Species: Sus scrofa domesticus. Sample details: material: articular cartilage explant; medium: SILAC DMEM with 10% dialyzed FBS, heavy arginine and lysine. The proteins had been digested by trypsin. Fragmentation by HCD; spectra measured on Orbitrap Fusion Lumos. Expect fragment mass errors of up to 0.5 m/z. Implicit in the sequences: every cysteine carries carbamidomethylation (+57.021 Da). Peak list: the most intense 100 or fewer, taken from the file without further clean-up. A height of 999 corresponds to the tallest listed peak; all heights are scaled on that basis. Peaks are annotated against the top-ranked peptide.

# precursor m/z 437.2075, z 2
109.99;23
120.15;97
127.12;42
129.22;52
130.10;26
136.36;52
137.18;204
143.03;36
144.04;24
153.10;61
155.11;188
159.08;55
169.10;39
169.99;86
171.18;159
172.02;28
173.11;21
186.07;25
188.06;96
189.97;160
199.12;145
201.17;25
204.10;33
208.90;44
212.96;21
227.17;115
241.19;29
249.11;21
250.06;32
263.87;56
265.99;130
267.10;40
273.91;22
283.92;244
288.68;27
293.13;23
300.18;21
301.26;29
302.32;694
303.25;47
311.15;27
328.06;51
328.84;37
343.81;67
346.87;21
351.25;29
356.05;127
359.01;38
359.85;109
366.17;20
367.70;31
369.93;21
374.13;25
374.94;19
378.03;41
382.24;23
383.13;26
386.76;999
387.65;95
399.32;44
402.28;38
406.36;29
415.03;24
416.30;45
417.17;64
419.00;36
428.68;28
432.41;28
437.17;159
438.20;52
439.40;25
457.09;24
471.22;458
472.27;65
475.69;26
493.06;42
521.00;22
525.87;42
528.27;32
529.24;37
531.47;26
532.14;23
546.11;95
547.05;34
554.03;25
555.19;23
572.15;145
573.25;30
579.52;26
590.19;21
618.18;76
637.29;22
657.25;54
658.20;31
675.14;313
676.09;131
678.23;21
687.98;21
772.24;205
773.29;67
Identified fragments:
- 155.11: y1
- 302.32: y2
- 417.17: y3
- 546.11: y4
- 675.14: y5
- 772.24: y6
- 386.76: y6²⁺
- 199.12: b2
- 328.06: b3
- 457.09: b4
- 572.15: b5
- 137.18: y1-H2O
- 657.25: y5-H2O
- 171.18: a2
- 300.18: a3
- 120.15: imm(F)
- 547.05: y4 13C
- 573.25: b5 13C
- 676.09: y5 13C
- 773.29: y6 13C
Best match: TPEEDFK[Label:13C(6)15N(2)]
Match confidence: confident
Error: -0.3 ppm | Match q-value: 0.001 | Precursor neutral mass: 872.400 Da | Order not shown by the fragments: none